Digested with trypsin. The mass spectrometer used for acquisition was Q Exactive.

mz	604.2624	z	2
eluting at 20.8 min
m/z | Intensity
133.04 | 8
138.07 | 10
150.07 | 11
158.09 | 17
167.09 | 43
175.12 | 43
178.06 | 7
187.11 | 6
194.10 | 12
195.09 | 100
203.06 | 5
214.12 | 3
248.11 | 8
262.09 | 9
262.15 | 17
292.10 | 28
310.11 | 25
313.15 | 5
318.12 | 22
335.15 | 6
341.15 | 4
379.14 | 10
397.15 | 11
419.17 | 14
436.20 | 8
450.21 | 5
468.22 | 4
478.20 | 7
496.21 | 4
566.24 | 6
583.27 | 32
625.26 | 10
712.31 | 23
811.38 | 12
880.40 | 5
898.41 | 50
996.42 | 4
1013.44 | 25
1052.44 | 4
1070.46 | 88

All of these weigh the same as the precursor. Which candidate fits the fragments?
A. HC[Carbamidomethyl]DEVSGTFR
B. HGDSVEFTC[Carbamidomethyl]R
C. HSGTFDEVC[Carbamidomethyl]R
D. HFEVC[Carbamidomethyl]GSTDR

Chosen: B (HGDSVEFTC[Carbamidomethyl]R). b and y ions that find a matching peak: 2 for A, 14 for B, 3 for C and 2 for D.

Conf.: 99%
Assignments: {"y1+": 175.12, "y2+": 335.15, "y3+": 436.20, "y4+": 583.27, "y5+": 712.31, "y6+": 811.38, "y7+": 898.41, "y8+": 1013.44, "y9+": 1070.46, "b2+": 195.09, "b3+": 310.11, "b4+": 397.15, "b5+": 496.21, "b6+": 625.26, "y1-NH3+": 158.09, "y2-NH3+": 318.12, "y3-NH3+": 419.17, "y4-NH3+": 566.24, "y7-H2O+": 880.40, "y9-H2O+": 1052.44, "b3-H2O+": 292.10, "b4-H2O+": 379.14, "b5-H2O+": 478.20, "a2+": 167.09, "a5+": 468.22, "int(SV)": 187.11, "int(TC[Carbamidomethyl])": 262.09, "imm(C(cam))": 133.04}